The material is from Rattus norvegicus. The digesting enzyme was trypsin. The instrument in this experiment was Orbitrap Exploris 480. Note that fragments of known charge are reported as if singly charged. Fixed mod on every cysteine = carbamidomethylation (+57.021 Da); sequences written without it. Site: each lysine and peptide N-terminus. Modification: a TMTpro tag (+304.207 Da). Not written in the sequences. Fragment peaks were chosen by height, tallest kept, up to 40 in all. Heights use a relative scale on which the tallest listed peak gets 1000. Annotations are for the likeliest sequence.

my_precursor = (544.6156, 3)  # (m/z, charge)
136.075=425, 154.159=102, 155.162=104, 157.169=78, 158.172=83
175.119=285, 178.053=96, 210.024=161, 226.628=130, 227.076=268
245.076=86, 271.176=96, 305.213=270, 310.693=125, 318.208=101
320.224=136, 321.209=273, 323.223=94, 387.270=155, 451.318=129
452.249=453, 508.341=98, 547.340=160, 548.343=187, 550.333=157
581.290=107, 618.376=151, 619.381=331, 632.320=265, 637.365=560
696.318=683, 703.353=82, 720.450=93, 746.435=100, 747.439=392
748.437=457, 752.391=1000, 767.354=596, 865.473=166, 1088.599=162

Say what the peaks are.
- 175.12: y1 +R
- 387.27: y3 +VI
- 550.33: y4 +Y
- 637.37: y5 +S
- 752.39: y6 +D
- 865.47: y7 +L
- 452.25: b1 +M(ox)
- 581.29: b2 +E
- 696.32: b3 +D
- 767.35: b4 +A
- 271.18: y2-NH3
- 632.32: b3-CH4SO
- 703.35: b4-CH4SO
- 245.08: int. ED
- 136.08: immonium Y
- 305.21: whole tag

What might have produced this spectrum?
M(ox)EDALDSYVIR (confidence 99%)